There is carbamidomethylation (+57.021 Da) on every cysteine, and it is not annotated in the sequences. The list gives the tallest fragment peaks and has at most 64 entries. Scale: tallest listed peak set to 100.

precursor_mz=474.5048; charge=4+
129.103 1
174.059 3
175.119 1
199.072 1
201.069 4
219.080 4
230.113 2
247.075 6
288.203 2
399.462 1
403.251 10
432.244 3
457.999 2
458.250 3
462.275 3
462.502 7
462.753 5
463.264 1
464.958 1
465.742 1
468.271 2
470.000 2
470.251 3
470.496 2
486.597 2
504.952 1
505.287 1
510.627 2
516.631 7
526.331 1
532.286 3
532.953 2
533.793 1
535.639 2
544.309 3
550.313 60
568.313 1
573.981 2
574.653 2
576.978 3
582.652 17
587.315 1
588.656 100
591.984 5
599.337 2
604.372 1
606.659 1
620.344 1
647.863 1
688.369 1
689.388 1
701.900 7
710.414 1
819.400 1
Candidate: MDTQPDRKPSRIPTPR [0.98]
Monoisotopic mass: 1893.9843 Da | Precursor error: +3.0 ppm | Share of listed intensity explained: 67% | Bond coverage: 7 of 15 | Taxon: Homo sapiens | Residues whose order the peaks leave open: P5-D6, R7-K8, P9-P15
Fragment assignments: 175.119 [y1]; 219.080 [a2]; 230.113 [int. TQ]; 247.075 [b2]; 403.251 [y10+++]; 462.275 [y8++]; 470.000 [parent-H2O++++]; 470.251 [parent-NH3++++]; 516.631 [y13+++]; 550.313 [y14+++]; 588.656 [y15+++]; 604.372 [y10++]; 701.900 [y12-NH3++]; 710.414 [y12++]

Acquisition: Sample from Homo sapiens. The protease here was trypsin. MS2 fragmentation method: HCD.